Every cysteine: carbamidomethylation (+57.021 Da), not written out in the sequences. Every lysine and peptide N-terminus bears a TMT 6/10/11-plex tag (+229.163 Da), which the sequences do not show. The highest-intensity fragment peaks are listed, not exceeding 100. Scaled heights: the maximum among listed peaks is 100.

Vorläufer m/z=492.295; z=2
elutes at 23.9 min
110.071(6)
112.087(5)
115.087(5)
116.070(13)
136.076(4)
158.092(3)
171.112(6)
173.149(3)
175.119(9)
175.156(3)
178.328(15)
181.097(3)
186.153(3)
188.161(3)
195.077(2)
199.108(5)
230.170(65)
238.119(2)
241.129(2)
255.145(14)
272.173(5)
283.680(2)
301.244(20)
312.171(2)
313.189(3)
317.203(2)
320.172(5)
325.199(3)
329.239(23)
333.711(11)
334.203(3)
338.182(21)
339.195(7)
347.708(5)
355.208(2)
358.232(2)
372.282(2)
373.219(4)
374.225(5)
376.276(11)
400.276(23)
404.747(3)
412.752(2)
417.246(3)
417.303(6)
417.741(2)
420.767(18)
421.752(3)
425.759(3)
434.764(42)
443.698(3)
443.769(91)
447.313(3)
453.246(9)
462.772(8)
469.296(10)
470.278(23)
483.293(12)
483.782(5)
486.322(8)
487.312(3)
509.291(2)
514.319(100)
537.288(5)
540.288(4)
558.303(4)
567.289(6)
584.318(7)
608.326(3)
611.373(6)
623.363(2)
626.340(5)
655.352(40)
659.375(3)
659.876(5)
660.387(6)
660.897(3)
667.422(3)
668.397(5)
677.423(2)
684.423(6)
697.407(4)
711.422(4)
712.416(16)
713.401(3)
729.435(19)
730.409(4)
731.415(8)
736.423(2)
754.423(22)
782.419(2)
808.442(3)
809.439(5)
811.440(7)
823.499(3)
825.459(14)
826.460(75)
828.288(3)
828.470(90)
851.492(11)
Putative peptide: VGGAPTPR
Estimated probability: 95%
PTMs: only the fixed ones; Chemical formula: C40[13C]4H75N12[15N]O12; Theoretical neutral mass: 982.5763 Da; Matched intensity: 32%; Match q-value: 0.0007; Source protein: Homeobox protein DBX2 (DBX2, Q6ZNG2); Residues: 46-53; Protein's organism: Homo sapiens; Precursor neutral mass: 982.575 Da; Residues the ladder does not order: G2-A4
Fragment ions: y_1 at 175.12 | y_2 at 272.17 | y_3 at 373.22 | y_7 at 655.35 | b_1 at 329.24 | b_4 at 514.32 | b_5 at 611.37 | b_6 at 712.42 | y_1-NH3 at 158.09 | y_2-NH3 at 255.15 | y_3-H2O at 355.21 | y_4-NH3 at 453.25 | a_1 at 301.24 | a_4 at 486.32 | a_6 at 684.42 | precursor-H2O(2+) at 483.29 | precursor-NH3(2+) at 483.78 | R-NH3 immonium at 112.09 | tag ion at 230.17

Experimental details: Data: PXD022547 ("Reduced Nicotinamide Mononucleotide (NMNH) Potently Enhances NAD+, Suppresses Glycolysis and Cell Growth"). Sampled organism(s): Homo sapiens. The sample: material: cultured cells. The peptides result from digestion with trypsin. The instrument was Orbitrap Fusion Lumos, and the fragmentation method was HCD.